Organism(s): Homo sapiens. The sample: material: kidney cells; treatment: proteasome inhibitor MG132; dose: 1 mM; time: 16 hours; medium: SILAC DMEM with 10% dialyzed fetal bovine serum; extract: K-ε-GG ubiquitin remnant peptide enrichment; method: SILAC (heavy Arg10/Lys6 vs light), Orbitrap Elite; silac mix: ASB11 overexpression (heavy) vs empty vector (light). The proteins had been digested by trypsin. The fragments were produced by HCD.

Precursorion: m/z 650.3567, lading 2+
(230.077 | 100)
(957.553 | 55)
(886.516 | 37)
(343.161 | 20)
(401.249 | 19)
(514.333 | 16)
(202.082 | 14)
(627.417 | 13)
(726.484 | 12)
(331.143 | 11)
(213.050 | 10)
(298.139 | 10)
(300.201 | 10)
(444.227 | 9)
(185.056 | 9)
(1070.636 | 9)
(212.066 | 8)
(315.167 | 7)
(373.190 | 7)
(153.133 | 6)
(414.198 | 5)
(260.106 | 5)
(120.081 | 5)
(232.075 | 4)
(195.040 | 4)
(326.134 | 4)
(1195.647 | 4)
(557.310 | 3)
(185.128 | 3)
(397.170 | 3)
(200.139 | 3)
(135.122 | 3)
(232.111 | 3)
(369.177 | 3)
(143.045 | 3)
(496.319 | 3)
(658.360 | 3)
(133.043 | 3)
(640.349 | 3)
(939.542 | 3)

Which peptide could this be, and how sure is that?
DNIAC[Carbamidomethyl]VILTFK[Label:13C(6)] - very strong, 99%

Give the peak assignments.
120.081 is Imm-F | 133.043 is Imm-C(cam) | 135.122 is y1-H2O | 153.133 is y1 | 185.128 is int(IA) | 202.082 is a2 | 212.066 is b2-H2O | 213.050 is b2-NH3 | 230.077 is b2 | 232.075 is int(AC[Carbamidomethyl]) | 232.111 is int(C[Carbamidomethyl]V-CO) | 260.106 is int(C[Carbamidomethyl]V) | 300.201 is y2 | 315.167 is a3 | 326.134 is b3-NH3 | 331.143 is int(AC[Carbamidomethyl]V) | 343.161 is b3 | 373.190 is int(C[Carbamidomethyl]VI) | 397.170 is b4-NH3 | 401.249 is y3 | 414.198 is b4 | 444.227 is int(IAC[Carbamidomethyl]V) | 496.319 is y4-H2O | 514.333 is y4 | 627.417 is y5 | 726.484 is y6 | 886.516 is y7 | 939.542 is y8-H2O | 957.553 is y8 | 1070.636 is y9

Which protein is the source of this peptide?
Glucose-6-phosphate 1-dehydrogenase (G6PD, P11413), residues 228 to 238.

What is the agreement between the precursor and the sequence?
Since the calculated m/z is 650.3573, the error works out to -0.9 ppm.

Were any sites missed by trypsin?
No missed sites.

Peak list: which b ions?
b2, b3 and b4.